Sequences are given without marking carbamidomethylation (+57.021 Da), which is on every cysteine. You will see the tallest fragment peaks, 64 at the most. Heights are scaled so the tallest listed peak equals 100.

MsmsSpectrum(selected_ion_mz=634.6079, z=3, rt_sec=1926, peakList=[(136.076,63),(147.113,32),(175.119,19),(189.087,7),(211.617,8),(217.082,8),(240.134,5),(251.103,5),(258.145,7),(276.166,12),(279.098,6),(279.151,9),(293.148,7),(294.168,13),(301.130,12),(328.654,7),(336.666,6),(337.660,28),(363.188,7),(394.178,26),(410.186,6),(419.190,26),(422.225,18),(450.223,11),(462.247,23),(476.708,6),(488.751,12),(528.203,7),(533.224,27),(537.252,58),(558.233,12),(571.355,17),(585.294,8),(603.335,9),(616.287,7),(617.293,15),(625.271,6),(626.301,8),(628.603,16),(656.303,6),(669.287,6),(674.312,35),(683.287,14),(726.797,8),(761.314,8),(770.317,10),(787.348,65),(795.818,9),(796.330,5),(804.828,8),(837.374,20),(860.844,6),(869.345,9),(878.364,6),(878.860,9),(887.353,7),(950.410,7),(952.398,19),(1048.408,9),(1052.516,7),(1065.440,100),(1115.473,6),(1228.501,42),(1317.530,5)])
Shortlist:
- RHQYSDYDYHSSSEK | 99%
Modifications: none
Monoisotopic mass: 1900.7976 Da
Mass error: +2.2 ppm
Explained intensity: 82%
Protein: Tight junction protein 2 (TJP2, Q9UDY2)
Measured neutral mass: 1900.802 Da
Order not shown by the fragments: R1-H2, S13-E14
Marked peaks: 147.113: y1, 363.188: y3, 450.223: y4, 537.252: y5, 674.312: y6, 337.660: y6^2+, 837.374: y7, 419.190: y7^2+, 952.398: y8, 476.708: y8^2+, 1115.473: y9, 558.233: y9^2+, 1317.530: y11, 804.828: y13^2+, 294.168: b2, 422.225: b3, 211.617: b3^2+, 585.294: b4, 293.148: b4^2+, 336.666: b5^2+, 787.348: b6, 394.178: b6^2+, 950.410: b7, 1065.440: b8, 533.224: b8^2+, 1228.501: b9, 683.287: b10^2+, 726.797: b11^2+, 770.317: b12^2+, 878.364: b14^2+, 258.145: y2-H2O, 656.303: y6-H2O, 328.654: y6-H2O^2+, 410.186: y7-H2O^2+, 795.818: y13-H2O^2+, 1048.408: b8-NH3, 761.314: b12-H2O^2+, 869.345: b14-H2O^2+, 628.603: prec-H2O^3+, 189.087: internal-SE-CO, 217.082: internal-SE, 251.103: internal-YS, 279.098: internal-DY, 301.130: internal-YH, 136.076: Y immonium, 878.860: b14^2+ isotope

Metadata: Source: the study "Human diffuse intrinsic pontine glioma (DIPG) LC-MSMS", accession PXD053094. Sample from Homo sapiens. The study examines how H3.3K27M oncohistones drive CREB5/ID1 expression to sustain stem-like states in diffuse intrinsic pontine glioma cells, and how CREB5 cooperates with BRG1. Flag-tag immunoprecipitation coupled with mass spectrometry was used to identify interaction partners of a Flag-tagged bait, compared with an empty-vector control. The sample: material: anti-Flag immunoprecipitate from whole-cell lysate; extract: Flag affinity pull-down, SDS-PAGE gel bands. The proteins underwent trypsin digestion. MS/MS on Q Exactive HF, fragmentation by HCD.